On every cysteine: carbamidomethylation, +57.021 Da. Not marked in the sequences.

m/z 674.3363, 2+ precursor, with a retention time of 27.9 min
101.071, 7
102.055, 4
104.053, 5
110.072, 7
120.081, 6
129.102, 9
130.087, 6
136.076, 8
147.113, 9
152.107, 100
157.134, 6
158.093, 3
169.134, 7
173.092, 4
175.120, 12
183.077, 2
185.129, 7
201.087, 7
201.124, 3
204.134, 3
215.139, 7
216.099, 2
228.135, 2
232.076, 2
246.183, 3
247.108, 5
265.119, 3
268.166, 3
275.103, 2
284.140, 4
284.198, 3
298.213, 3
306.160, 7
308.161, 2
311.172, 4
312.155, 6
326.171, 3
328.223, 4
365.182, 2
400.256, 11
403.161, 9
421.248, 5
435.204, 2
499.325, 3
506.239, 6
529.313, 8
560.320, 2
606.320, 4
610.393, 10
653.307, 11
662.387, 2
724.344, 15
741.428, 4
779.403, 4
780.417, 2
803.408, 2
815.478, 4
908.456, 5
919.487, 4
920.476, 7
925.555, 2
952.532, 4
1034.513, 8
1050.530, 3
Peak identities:
| m/z | ion |
|---|---|
| 175.120 | y1+ +R |
| 306.160 | y2+ +M |
| 435.204 | y3+ +E |
| 506.239 | y4+ +A |
| 653.307 | y5+ +F |
| 724.344 | y6+ +A |
| 920.476 | y7+ +K[Crotonyl] |
| 1034.513 | y8+ +N |
| 201.087 | b2+ +EA |
| 158.093 | y1-NH3+ |
| 183.077 | b2-H2O+ |
| 606.320 | b5-H2O+ |
| 102.055 | a1+ |
| 173.092 | a2+ |
| 104.053 | Imm-M |
| 120.081 | Imm-F |
Matches:
- EALNK[Crotonyl]AFAEMR: fairly confident
Modifications: crotonylation on K5
Monoisotopic mass: 1346.6653 Da
Matched intensity: 25%
Cleavages seen: 9 of 10
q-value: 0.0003
Protein match: Histidine-binding periplasmic protein (hisJ, P0AEU2)
Residues: 230-240
Residues the ladder does not order: E1-A2

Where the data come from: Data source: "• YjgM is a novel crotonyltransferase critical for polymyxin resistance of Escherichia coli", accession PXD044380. Derived from Escherichia coli. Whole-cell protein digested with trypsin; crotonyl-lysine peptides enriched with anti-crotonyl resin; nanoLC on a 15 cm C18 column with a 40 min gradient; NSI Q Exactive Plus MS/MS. The sample: material: whole-cell protein; genotype: wild type; extract: crotonyl-lysine peptide enrichment. Proteins were digested with trypsin. Fragmentation technique: HCD.